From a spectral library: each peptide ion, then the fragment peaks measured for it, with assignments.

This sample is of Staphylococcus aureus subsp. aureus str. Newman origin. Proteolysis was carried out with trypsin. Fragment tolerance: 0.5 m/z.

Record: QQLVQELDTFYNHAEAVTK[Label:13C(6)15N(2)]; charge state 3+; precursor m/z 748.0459
887.73 (100%) y15^2+
736.48 (58%)
823.70 (45%) y14^2+
878.89 (41%)
645.06 (39%) y11^2+
936.88 (38%) y16^2+
993.84 (35%) y17^2+
985.34 (21%) b17-H2O^2+ or y17-NH3^2+
937.65 (19%)
879.53 (16%)
702.56 (15%) y12^2+
353.23 (14%) b3-NH3
935.79 (13%) b16-H2O^2+
900.34 (12%) b15-H2O^2+
759.18 (11%) y13^2+
730.57 (10%)
452.32 (9%) b4-NH3
1040.69 (8%) y9
800.22 (7%)
594.46 (7%) y10^2+
626.44 (7%) y6
1035.94 (6%)
877.68 (6%) y8
662.84 (6%)
709.52 (6%) b6-NH3
732.58 (6%)
733.56 (5%)
424.28 (5%)
1027.01 (5%)
763.49 (5%) y7
426.49 (4%) y4
708.48 (4%) b6-H2O
814.71 (4%)
625.22 (4%)
583.94 (4%)
1037.74 (4%) b9-H2O
957.03 (4%)
870.20 (4%)
822.80 (4%)
555.35 (3%) y5
1041.59 (3%) y9 iso1
1044.78 (3%) b18^2+
1184.89 (3%)
519.40 (3%) b9-H2O^2+
619.46 (3%)
325.30 (3%)
957.66 (3%)
240.15 (3%) b2-NH3
824.61 (3%)
821.65 (3%) b7-H2O
520.77 (2%)
592.33 (2%)
451.43 (2%) b4-H2O
586.06 (2%)
453.43 (2%) b4-NH3 iso1
521.41 (2%)
1187.84 (2%) y10
510.49 (2%)
256.24 (2%) y2
1185.75 (1%)
439.52 (1%)
352.42 (1%)
425.34 (1%)
1348.96 (1%)
Probability: 0.99

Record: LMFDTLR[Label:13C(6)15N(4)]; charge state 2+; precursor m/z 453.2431
661.44 (100%) y5
217.08 (21%) a2
169.08 (17%)
245.07 (17%) b2
572.40 (11%)
514.33 (8%) y4
660.48 (8%)
435.32 (6%)
565.72 (5%)
444.37 (5%) p-H2O^2+
792.47 (5%) y6
563.32 (4%)
637.44 (3%)
477.42 (3%)
392.21 (2%) b3
436.30 (2%)
399.28 (2%) y3
241.11 (2%)
443.73 (2%)
507.14 (2%)
434.38 (2%)
187.16 (2%)
507.85 (2%)
396.64 (2%)
379.20 (1%)
643.41 (1%)
628.86 (1%)
331.22 (1%)
559.64 (1%)
513.44 (1%)
340.37 (1%)
566.45 (1%)
382.15 (1%)
215.09 (1%)
569.13 (1%)
Probability: 0.99

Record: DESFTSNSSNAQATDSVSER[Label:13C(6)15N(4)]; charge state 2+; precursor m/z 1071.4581
1053.80 (100%)
874.53 (85%) y8
1002.43 (69%) y9
1054.53 (61%)
1008.65 (57%)
803.55 (45%) y7
587.38 (35%) y5
1003.64 (34%)
1187.73 (33%) y11
875.61 (27%) y8 iso1
401.30 (25%) y3
702.34 (24%) y6
1361.81 (24%) y13
1123.57 (22%) b11-NH3
1274.77 (22%) y12
1362.79 (21%) y13 iso1
1251.60 (20%) b12-NH3
1036.69 (19%)
1044.89 (17%)
1476.93 (17%)
1045.77 (17%)
906.59 (16%)
1141.60 (15%)
1140.64 (15%) b11
950.05 (14%)
897.71 (13%)
1188.56 (12%) y11 iso1
796.49 (12%)
1322.72 (12%) b13-NH3
850.53 (12%) b8-H2O
1555.91 (12%) b15
1545.86 (12%) y15-NH3
804.69 (12%) y7 iso1
977.58 (11%)
1475.86 (11%) y14
832.63 (11%) y16^2+
1742.90 (10%)
1275.80 (10%) y12 iso1
1321.61 (10%) b13-H2O
1564.04 (10%) y15 iso1
1234.69 (10%)
1339.64 (9%) b13
500.28 (9%) y4
1562.87 (9%) y15
684.50 (9%) y6-H2O
894.68 (9%)
1724.82 (8%) b17-NH3
1340.59 (7%) b13 iso1
527.29 (7%)
1664.95 (7%)
1252.83 (7%)
1122.44 (7%) b11-H2O
1627.22 (7%)
1406.18 (7%)
487.45 (7%)
526.34 (6%)
624.34 (6%)
1344.79 (6%) y13-NH3
1233.65 (6%)
922.50 (6%)
1498.85 (6%)
758.51 (6%)
600.17 (6%)
1270.55 (6%)
Probability: 0.99